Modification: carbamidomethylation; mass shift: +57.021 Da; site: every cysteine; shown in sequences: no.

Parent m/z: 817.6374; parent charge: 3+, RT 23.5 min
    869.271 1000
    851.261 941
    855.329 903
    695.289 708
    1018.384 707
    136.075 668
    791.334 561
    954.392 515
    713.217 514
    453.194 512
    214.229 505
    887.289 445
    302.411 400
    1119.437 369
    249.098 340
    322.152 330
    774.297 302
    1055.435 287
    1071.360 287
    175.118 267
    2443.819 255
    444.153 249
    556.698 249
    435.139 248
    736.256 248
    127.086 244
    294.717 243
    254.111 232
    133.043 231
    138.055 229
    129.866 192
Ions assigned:
175.118,y1
322.152,y2
453.194,y3
695.289,y5
855.329,y6
1018.384,y7
1119.437,y8
249.098,b2
713.217,b6
887.289,b8
444.153,b8 2+
1071.360,b10
954.392,y7-CH4SO
1055.435,y8-CH4SO
774.297,y13-NH3 2+
736.256,b7-CH4SO
869.271,b8-H2O
435.139,b8-H2O 2+
133.043,Imm-C(cam)
136.075,Imm-Y
Call: [-17.0265]-QHM[+15.9949]DSDSSPSSSSTYCNQMM[+15.9949]R (0.90) or [-17.0265]-QHM[+15.9949]DSDSSPSSSSTYCNQM[+15.9949]MR (0.05)
The site of the modification is ambiguous.
Modifications: cyclisation to pyroglutamate on the N-terminus, oxidation on M3 and oxidation on M20
Bond coverage: 11 of 20
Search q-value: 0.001
From protein: Ribonuclease pancreatic (RNASE1, P07998)
Location: 39-59
Order not shown by the fragments: Q1-H2, M3-D6, P9-S10, N17-Q18

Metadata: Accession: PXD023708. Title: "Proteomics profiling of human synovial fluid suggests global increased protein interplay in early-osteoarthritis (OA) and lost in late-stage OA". Taxonomy: Homo sapiens. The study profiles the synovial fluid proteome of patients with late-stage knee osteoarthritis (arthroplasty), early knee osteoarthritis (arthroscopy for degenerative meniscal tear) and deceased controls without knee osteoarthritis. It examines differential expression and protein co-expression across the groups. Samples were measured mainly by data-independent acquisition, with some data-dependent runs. Sample conditions: material: synovial fluid; clinical group: knee osteoarthritis. The peptides come from proteins digested with trypsin. Instrument: Q Exactive HF-X (fragmentation by HCD).